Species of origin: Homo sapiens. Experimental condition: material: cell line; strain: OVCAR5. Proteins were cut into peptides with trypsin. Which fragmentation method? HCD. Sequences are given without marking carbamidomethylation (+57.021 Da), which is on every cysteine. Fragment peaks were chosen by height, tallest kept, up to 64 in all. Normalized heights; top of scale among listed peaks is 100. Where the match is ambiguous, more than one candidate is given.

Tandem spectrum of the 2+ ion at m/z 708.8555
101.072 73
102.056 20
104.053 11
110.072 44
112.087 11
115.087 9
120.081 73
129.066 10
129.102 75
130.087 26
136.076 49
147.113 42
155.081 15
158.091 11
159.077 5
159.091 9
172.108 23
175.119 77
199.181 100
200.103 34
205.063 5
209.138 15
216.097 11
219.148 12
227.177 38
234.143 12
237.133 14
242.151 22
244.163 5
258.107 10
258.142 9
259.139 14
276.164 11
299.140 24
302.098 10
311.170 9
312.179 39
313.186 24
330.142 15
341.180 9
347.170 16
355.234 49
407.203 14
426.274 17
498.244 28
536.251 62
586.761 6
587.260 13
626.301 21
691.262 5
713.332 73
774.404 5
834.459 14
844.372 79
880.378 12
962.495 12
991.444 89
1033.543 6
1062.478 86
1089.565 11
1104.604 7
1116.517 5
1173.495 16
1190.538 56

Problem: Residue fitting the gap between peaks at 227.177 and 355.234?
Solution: gap=128.057; residue=glutamine (Q); residue mass=128.059

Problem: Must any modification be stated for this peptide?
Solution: No reportable modification.

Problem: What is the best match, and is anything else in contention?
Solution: IIQAFMSQGEHR
Confidence: firm, 99%
Other possibilities: none found

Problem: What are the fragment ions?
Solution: {"a2": 199.181, "y8": 991.444, "y9": 1062.478, "y7": 844.372, "y1": 175.119, "imm F": 120.081, "imm Q": 101.072, "y6": 713.332, "y10": 1190.538, "b3": 355.234, "imm H": 110.072, "y2": 312.179, "b2": 227.177, "QA internal": 200.103, "y4": 498.244, "IQA internal": 313.186, "QA-CO internal": 172.108, "IQ internal": 242.151, "y5": 626.301, "imm E": 102.056, "b4": 426.274, "QAF internal": 347.170, "y10-NH3^2": 587.260, "y1-NH3": 158.091, "imm R-NH3": 112.087, "imm M": 104.053, "SQ internal": 216.097, "y10-H2O^2": 586.761}

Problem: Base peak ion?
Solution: m/z 199.181 is a2: the first 2 residues (II), charge 1+, minus CO.